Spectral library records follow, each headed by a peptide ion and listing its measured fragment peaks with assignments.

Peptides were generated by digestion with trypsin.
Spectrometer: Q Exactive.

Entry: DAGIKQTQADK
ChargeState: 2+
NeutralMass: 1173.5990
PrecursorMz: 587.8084
mz: [1059.478,1015.456,818.433,690.339,673.318,530.745,521.735,521.238,512.728,508.731,466.196,457.192,430.683,421.672,421.177,399.661,387.774,373.170,340.731,333.178,285.695,262.141,244.093,220.104,187.072,159.077,147.556,147.113,143.118,138.982,130.087,129.102,113.793,105.573]
abundance: [100,23,23,10,12,7,32,17,6,3,28,6,11,20,5,10,5,8,5,11,5,7,31,5,29,32,4,25,5,3,10,51,3,4]
label: [null,null,"y7","y6","y6-NH3",null,null,null,null,null,null,null,null,null,null,null,null,null,null,"y3",null,"y2","b3",null,"b2","a2",null,"y1",null,null,"y1-NH3","y1-H2O",null,null]
Match confidence: very strong, 99%

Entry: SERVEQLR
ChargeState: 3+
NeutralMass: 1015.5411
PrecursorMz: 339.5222
mz: [929.518,911.510,903.352,800.472,644.377,627.341,566.293,527.294,514.273,510.267,466.276,450.175,447.741,444.256,443.034,419.225,416.262,399.236,394.247,392.228,385.220,373.182,357.224,349.152,332.193,331.139,315.167,288.203,276.171,273.120,271.176,269.125,267.148,266.160,239.114,233.165,231.134,222.633,218.151,210.622,207.113,203.103,202.082,200.140,199.181,197.129,189.087,175.120,173.129,171.077,159.113,158.093,147.113,136.076,130.087,129.103,126.055,120.081,117.067,115.087,112.087,110.072,103.055,101.071]
abundance: [12,11,2,10,3,2,22,4,2,2,3,4,2,3,3,15,10,8,2,6,3,12,7,8,6,2,3,7,2,5,2,2,2,2,8,7,6,3,11,2,2,11,6,3,3,2,5,35,5,2,2,15,13,9,9,37,5,100,2,5,9,19,5,2]
label: ["y7","y7-H2O",null,"y6","y5","y5-NH3",null,"y4-H2O",null,null,null,null,null,null,null,null,"y3","y3-NH3",null,"y6-NH3²⁺","int(ERV)","b3",null,null,null,null,null,"y2",null,null,"y2-NH3",null,null,null,null,null,null,null,null,null,null,null,null,null,null,null,"a2","y1",null,null,null,"y1-NH3",null,null,null,null,null,null,null,null,"R-NH3 immonium",null,null,"Q immonium"]
Match confidence: very strong, 99%

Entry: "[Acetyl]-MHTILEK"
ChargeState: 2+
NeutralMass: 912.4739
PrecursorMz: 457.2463
mz: [931.552,786.329,740.329,722.422,638.339,619.316,603.369,593.313,576.314,525.248,523.302,507.240,502.327,481.224,479.243,468.293,465.284,449.701,449.206,447.272,440.204,412.165,394.155,393.672,389.240,389.168,384.171,370.719,369.225,368.141,366.160,352.198,337.128,334.186,328.224,316.177,311.118,306.192,293.107,290.162,276.156,258.146,249.159,243.134,240.136,239.114,221.104,215.140,211.120,208.072,193.109,187.145,175.120,174.058,147.113,146.064,143.118,136.076,130.086,129.103,120.081,110.072,104.054,102.056]
abundance: [9,4,7,11,2,1,7,2,2,8,2,20,1,2,9,2,4,1,9,2,2,26,31,10,10,5,3,5,4,7,4,7,7,2,3,2,21,5,4,5,10,19,2,5,8,17,4,14,1,4,3,8,6,3,31,10,4,15,41,48,11,100,13,11]
label: [null,null,null,"y6-H2O","b5",null,"y5",null,null,"b4",null,"b4-H2O","y4",null,null,null,"int(HTIL)",null,null,null,null,"b3","b3-H2O",null,"y3",null,"a3","y6²⁺",null,null,null,"int(HTI)",null,"int(HTI-H2O)","int(TIL)",null,"b2",null,"b2-H2O",null,"y2","y2-H2O",null,"int(LE)",null,"int(HT)","int(HT-H2O)","int(TI)","int(HT-CO)",null,null,"int(TI-CO)",null,"b1","y1","a1",null,null,"y1-NH3","y1-H2O",null,"H immonium","M immonium","E immonium"]
Match confidence: very strong, 99%

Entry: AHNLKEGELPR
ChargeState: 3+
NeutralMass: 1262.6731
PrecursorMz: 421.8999
mz: [1297.865,1192.645,828.456,700.362,682.350,601.393,571.320,514.300,476.264,443.133,436.229,408.239,385.257,372.230,368.231,365.219,365.190,347.183,323.147,311.670,305.136,302.667,298.104,280.104,279.156,272.173,258.146,255.146,252.171,252.110,243.134,235.084,228.135,226.118,223.167,215.139,212.140,209.104,200.140,195.113,192.077,187.144,187.073,183.149,181.109,175.120,166.061,164.082,158.093,157.134,155.118,148.087,147.113,143.082,141.067,136.087,136.076,130.087,130.050,129.103,120.081,115.087,110.072,102.054]
abundance: [3,10,22,61,13,2,61,4,3,3,5,3,29,2,2,4,3,11,26,8,3,3,3,2,7,35,3,35,4,15,4,4,3,4,9,6,4,61,23,4,23,8,4,2,23,32,15,3,4,3,3,3,15,3,3,18,8,15,3,100,9,6,77,18]
label: [null,"y10","y7","y6","y6-H2O",null,"y5","y4",null,null,"b4","a4","y3",null,"y3-NH3",null,null,"b6²⁺","b3",null,"b3-H2O",null,null,null,null,"y2","int(KE)","y2-NH3",null,"int(HN)","int(EL)",null,"int(NL)",null,null,"int(EL-CO)",null,"b2","int(NL-CO)",null,null,null,"int(EG)",null,"a2","y1",null,null,"y1-NH3",null,null,null,null,null,null,null,null,null,null,null,null,null,"H immonium","E immonium"]
Match confidence: very strong, 99%

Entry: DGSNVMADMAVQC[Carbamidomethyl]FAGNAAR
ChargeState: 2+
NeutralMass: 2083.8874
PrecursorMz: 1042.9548
mz: [1941.552,1912.755,1614.684,1612.700,1515.137,1482.672,1481.643,1412.622,1410.625,1295.596,1223.541,1165.555,1164.568,1095.513,1093.518,1086.463,1023.040,1001.573,999.979,994.454,977.423,884.379,866.394,773.292,760.387,706.364,604.230,559.298,511.217,488.258,473.201,456.170,455.190,445.205,443.097,431.231,428.178,417.178,410.167,392.157,376.220,374.130,358.175,356.121,318.112,317.193,311.099,305.184,260.087,259.103,242.077,227.103,214.119,202.082,186.124,175.120,173.056,171.114,147.113,145.061,136.076,120.081,110.072,104.053]
abundance: [8,7,30,100,7,70,53,25,80,81,7,33,40,7,62,7,6,6,6,90,14,7,38,6,5,13,7,19,12,24,51,7,10,6,14,7,20,9,14,6,9,37,6,35,24,10,8,5,9,7,27,8,10,10,9,47,17,6,9,9,6,16,16,7]
label: [null,null,null,"y15",null,null,null,null,"y13","y12",null,null,"y11",null,"y10",null,null,null,null,"y9","y9-NH3",null,"y8",null,null,"y7",null,"y6",null,"y5","b5","b5-NH3","b5-H2O","a5",null,"y4",null,"int(VMAD)",null,null,null,"b4","int(GSNV)","b4-H2O","int(MAD)","y3",null,null,"b3","int(GSN)","b3-H2O",null,"int(NV)","int(SN)","int(NV-CO)","y1","b2","int(AV)",null,"a2",null,"F immonium",null,"M immonium"]
Match confidence: very strong, 99%